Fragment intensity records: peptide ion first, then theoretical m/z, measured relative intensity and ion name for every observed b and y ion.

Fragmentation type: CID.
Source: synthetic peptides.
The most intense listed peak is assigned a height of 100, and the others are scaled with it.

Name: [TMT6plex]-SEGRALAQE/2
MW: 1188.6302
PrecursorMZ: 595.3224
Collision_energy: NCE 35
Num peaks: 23
276.1190 4 y2
317.2022 8 b1
330.1873 16 b4++
344.1928 2 y6++
347.1561 2 y3
365.7059 7 b5++
372.7036 2 y7++
422.2479 10 b6++
437.2249 3 y8++
446.2448 26 b2
457.7665 23 b7++
460.2402 4 y4
503.2663 9 b3
521.7958 100 b8++
531.2773 59 y5
659.3674 5 b4
687.3784 2 y6
730.4045 2 b5
744.3999 26 y7
843.4886 4 b6
873.4424 7 y8
914.5257 6 b7
1042.5842 2 b8

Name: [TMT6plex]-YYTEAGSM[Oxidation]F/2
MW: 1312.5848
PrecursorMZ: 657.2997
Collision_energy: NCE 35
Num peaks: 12
313.1216 44 y2
393.2336 6 b1
400.1537 22 y3
457.1751 44 y4
528.2123 78 y5
556.2969 56 b2
758.3026 11 y7
786.3871 100 b4
857.4243 94 b5
914.4457 89 b6
1001.4777 94 b7
1148.5132 17 b8

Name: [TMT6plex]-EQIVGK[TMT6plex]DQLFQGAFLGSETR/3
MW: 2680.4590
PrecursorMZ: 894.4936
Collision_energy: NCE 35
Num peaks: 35
276.1666 3 y2
331.6770 1 y6++
359.2128 4 b1
487.2714 7 b2
549.2627 4 y5
557.3552 3 b6++
600.3555 6 b3
614.8687 42 b7++
662.3468 3 y6
678.8980 15 b8++
699.4238 6 b4
735.4401 13 b9++
756.4453 2 b5
809.4152 15 y7
873.0035 100 b11++
880.4523 3 y8
901.5143 5 b12++
937.4738 24 y9
963.5178 2 y15++
992.0285 6 y16++
1010.5670 11 b14++
1041.5627 9 y17++
1065.5323 6 y10
1067.1090 6 b15++
1095.6198 3 b16++
1098.1047 3 y18++
1139.1359 2 b17++
1162.1340 3 y19++
1203.6571 10 b18++
1212.6007 9 y11
1228.7301 3 b7
1254.1809 5 b19++
1325.6848 3 y12
1453.7434 10 y13
1568.7704 1 y14

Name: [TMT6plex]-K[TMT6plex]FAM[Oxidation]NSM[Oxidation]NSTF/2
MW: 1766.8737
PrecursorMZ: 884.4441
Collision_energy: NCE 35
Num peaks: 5
587.4281 17 b1
707.8648 33 b8++
751.3808 67 b9++
801.9047 100 b10++
805.5336 17 b3

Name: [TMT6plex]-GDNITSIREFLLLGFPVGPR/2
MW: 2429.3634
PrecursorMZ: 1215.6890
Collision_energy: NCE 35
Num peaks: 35
402.2186 2 b2
516.2615 1 b3
525.3143 2 y5
629.3456 2 b4
672.3828 1 y6
729.4042 5 y7
730.3933 3 b5
794.9484 1 b12++
817.4253 2 b6
842.4883 4 y8
850.9960 1 y15++
851.4905 1 b13++
880.0012 3 b14++
901.5198 2 y16++
930.5094 2 b7
953.5354 4 b15++
955.5724 3 y9
958.0618 2 y17++
1002.0618 2 b16++
1015.0833 100 y18++
1051.5961 4 b17++
1068.6564 3 y10
1072.5968 3 y19++
1080.1067 6 b18++
1086.6105 2 b8
1128.6332 5 b19++
1215.6531 1 b9
1344.7675 4 y12
1362.7214 1 b10
1475.8055 1 b11
1588.8896 2 b12
1700.9846 1 y15
1701.9736 3 b13
1758.9951 2 b14
1906.0636 4 b15

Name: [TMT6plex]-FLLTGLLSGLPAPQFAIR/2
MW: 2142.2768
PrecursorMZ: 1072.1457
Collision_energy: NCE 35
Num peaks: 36
359.2401 3 y3
377.2386 15 b1
490.3227 47 b2
506.3085 3 y4
506.8005 1 y9++
603.4067 35 b3
634.3671 2 y5
635.3693 3 y12++
691.9114 3 y13++
704.4544 14 b4
731.4199 18 y6
761.4759 27 b5
770.9459 3 y15++
802.4570 4 y7
827.4880 12 y16++
874.5599 43 b6
884.0300 4 y17++
899.5098 100 y8
987.6440 52 b7
1012.5938 13 y9
1074.6760 5 b8
1131.6975 16 b9
1156.6473 50 y11
1244.7816 45 b10
1269.7313 29 y12
1341.8344 4 b11
1382.8154 15 y13
1412.8715 24 b12
1439.8369 35 y14
1540.8846 38 y15
1637.9828 5 b14
1653.9686 24 y16
1767.0527 14 y17
1785.0513 8 b15
1856.0884 5 b16
1969.1724 13 b17

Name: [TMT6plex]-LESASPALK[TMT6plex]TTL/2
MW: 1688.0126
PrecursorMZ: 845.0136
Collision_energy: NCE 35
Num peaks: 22
343.2543 25 b1
472.2969 44 b2
486.8182 1 y7++
559.3289 33 b3
609.3688 1 y10++
630.3660 39 b4
678.4186 100 b9++
691.4551 31 y4
717.3980 64 b5
728.9424 65 b10++
779.4662 67 b11++
804.5392 16 y5
814.4508 23 b6
875.5764 5 y6
885.4879 24 b7
972.6291 96 y7
998.5720 18 b8
1059.6611 41 y8
1130.6982 22 y9
1217.7302 41 y10
1346.7728 28 y11
1355.8298 1 b9

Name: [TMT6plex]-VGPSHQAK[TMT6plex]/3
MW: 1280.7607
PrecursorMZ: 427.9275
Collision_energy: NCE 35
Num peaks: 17
224.1601 2 y2++
288.1894 5 y3++
329.2386 2 b1
354.2055 33 b5++
356.7188 11 y4++
376.2757 35 y1
386.2601 8 b2
400.2348 5 y5++
418.2348 100 b6++
447.3128 76 y2
448.7612 21 y6++
453.7534 20 b7++
477.2719 3 y7++
483.3128 4 b3
570.3448 31 b4
575.3714 43 y3
707.4038 24 b5

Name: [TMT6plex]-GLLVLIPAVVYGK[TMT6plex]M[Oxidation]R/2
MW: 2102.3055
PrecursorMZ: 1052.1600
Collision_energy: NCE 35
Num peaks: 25
400.2757 15 b2
513.3598 36 b3
584.8391 7 y8++
612.4282 60 b4
633.3655 2 y9++
725.5123 98 b5
736.4337 1 y4
838.5963 100 b6
891.5865 1 b13++
899.4970 3 y5
909.0679 2 y14++
935.6491 2 b7
965.1042 2 b14++
998.5654 6 y6
1006.6862 3 b8
1097.6339 1 y7
1105.7546 3 b9
1168.6710 2 y8
1204.8230 3 b10
1265.7238 85 y9
1367.8864 1 b11
1378.8079 16 y10
1491.8918 16 y11
1590.9603 6 y12
1704.0443 3 y13

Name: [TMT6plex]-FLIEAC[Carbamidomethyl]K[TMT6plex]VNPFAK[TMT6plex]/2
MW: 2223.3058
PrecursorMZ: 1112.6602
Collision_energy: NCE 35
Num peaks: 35
376.2757 22 y1
377.2386 16 b1
447.3128 20 y2
490.3227 28 b2
594.3813 6 y3
603.4067 25 b3
660.8911 2 b7++
691.4340 73 y4
710.4254 5 b8++
711.4206 7 y8++
732.4493 33 b4
746.9391 35 y9++
767.4468 24 b9++
803.4865 19 b5
805.4769 58 y5
811.4604 14 y10++
815.9732 4 b10++
868.0025 16 y11++
889.5074 28 b11++
904.5453 19 y6
924.5445 43 y12++
925.0259 6 b12++
963.5171 9 b6
1261.8032 16 y7
1320.7750 32 b7
1419.8434 69 b8
1421.8339 24 y8
1492.8710 40 y9
1533.8864 100 b9
1621.9136 33 y10
1630.9391 3 b10
1734.9977 17 y11
1778.0076 19 b11
1848.0818 12 y12
1849.0447 22 b12

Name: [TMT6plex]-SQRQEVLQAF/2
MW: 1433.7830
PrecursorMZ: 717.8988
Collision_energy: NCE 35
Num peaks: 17
365.1819 3 y3
429.7352 16 b5++
445.2608 2 b2
478.2660 1 y4
479.2694 11 b6++
535.8114 21 b7++
559.8013 3 y9++
577.3344 1 y5
599.8407 100 b8++
601.3619 4 b3
635.3593 79 b9++
858.4631 8 b5
957.5315 12 b6
990.5367 2 y8
1070.6156 18 b7
1118.5953 2 y9
1198.6742 4 b8

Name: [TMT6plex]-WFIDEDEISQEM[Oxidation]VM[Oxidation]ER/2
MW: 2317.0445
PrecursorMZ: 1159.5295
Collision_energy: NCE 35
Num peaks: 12
416.2495 18 b1
563.3179 18 b2
676.4020 18 b3
791.4290 100 b4
920.4716 18 b5
1035.4985 73 b6
1041.4340 18 y8
1164.5410 18 b7
1277.6251 36 b8
1283.5607 18 y10
1527.6301 27 y12
1621.7583 18 b11